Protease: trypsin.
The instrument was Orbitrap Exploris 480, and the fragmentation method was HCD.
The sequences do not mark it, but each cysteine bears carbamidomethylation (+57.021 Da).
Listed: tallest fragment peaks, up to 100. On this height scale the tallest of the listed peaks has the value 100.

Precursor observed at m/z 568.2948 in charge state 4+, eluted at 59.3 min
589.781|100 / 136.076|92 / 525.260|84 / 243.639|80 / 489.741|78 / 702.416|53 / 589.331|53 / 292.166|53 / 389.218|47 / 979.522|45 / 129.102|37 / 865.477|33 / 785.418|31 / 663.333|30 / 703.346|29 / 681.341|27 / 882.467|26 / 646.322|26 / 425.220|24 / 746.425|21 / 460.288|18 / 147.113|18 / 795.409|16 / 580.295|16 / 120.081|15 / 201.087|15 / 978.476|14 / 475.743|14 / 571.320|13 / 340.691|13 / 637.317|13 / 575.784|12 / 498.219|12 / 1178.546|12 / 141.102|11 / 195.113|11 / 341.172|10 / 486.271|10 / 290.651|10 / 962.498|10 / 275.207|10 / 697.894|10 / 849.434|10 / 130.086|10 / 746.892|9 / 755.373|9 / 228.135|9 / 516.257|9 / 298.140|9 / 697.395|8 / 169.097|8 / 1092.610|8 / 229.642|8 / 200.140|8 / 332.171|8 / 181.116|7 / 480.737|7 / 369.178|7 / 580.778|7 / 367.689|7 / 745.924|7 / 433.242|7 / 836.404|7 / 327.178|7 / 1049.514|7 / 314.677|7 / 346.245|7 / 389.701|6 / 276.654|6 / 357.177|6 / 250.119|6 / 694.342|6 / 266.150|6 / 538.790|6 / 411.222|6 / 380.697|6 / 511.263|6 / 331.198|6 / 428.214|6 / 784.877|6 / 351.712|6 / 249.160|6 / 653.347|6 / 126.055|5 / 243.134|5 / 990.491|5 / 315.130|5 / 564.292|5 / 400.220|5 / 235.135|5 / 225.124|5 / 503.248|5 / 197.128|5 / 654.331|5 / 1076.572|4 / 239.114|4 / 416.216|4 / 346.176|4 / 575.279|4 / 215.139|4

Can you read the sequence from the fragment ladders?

Precursor neutral mass is 2269.150 Da (m/z 568.2948, charge state 4+).

Reading from the C-terminal end, the y series starts at water plus a proton (19.018):
y1 147.113: +128.095 = K
y2 275.207: +128.094 = K
y3 346.245: +71.038 = A
y4 460.288: +114.043 = N
y5 589.331: +129.043 = E
y6 702.416: +113.085 = L/I
y7 865.477: +163.061 = Y
y8 979.522: +114.045 = N
y9 1092.610: +113.088 = L/I
Gap between the last y ion and the whole peptide (MH+): 1177.55 = a stretch that the mass alone does not identify

b ladder, read from the N-terminal end, beginning with a proton (1.007):
b2 239.114: +238.107 = a gap (could be H + T, in either order)
b? 580.295: +341.181 = a stretch that the mass alone does not identify
b? 681.341: +101.046 = T
b? 849.434: +168.093 = a gap (could be A + P, in either order)
b? 978.476: +129.042 = E
b? 1049.514: +71.038 = A
b? 1178.546: +129.032 = E

Sequence with mass gaps: (238.107 Da)(341.181 Da)T(168.093 Da)EAELNYLENAKK. Leu and Ile weigh the same, so both are written L.

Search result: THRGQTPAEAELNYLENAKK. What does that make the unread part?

TH weighs 238.107, for the gap of 238.107.
RGQ weighs 341.181, for the gap of 341.181.
PA weighs 168.090, for the gap of 168.093.
The whole peptide comes to 2269.145 Da, against 2269.150 measured.

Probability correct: 0.99
Labelled peaks: 147.11 is y1; 275.21 is y2; 346.25 is y3; 460.29 is y4; 589.33 is y5; 702.42 is y6; 351.71 is y6 2+; 865.48 is y7; 433.24 is y7 2+; 979.52 is y8; 327.18 is y8 3+; 1092.61 is y9; 746.89 is y13 2+; 795.41 is y14 2+; 564.29 is y15 3+; 239.11 is b2; 580.30 is b5; 290.65 is b5 2+; 681.34 is b6; 341.17 is b6 2+; 389.70 is b7 2+; 849.43 is b8; 425.22 is b8 2+; 978.48 is b9; 489.74 is b9 2+; 1049.51 is b10; 525.26 is b10 2+; 1178.55 is b11; 589.78 is b11 2+; 646.32 is b12 2+; 703.35 is b13 2+; 784.88 is b14 2+; 129.10 is y1-H2O; 130.09 is y1-NH3; 571.32 is y5-H2O; 962.50 is y8-NH3; 663.33 is b6-H2O; 332.17 is b6-H2O 2+; 380.70 is b7-H2O 2+; 416.22 is b8-H2O 2+; 480.74 is b9-H2O 2+; 516.26 is b10-H2O 2+; 580.78 is b11-H2O 2+; 637.32 is b12-H2O 2+; 694.34 is b13-H2O 2+; 653.35 is a6; 141.10 is int(PA-CO); 169.10 is int(PA); 200.14 is int(AK); 201.09 is int(AE); 215.14 is int(EL-CO); 225.12 is int(EL-H2O); 228.14 is int(LN); 243.13 is int(EL); 298.14 is int(PAE); 315.13 is int(ENA); 357.18 is int(ELN); 369.18 is int(PAEA); 428.21 is int(AELN); 498.22 is int(PAEAE); 136.08 is immonium Y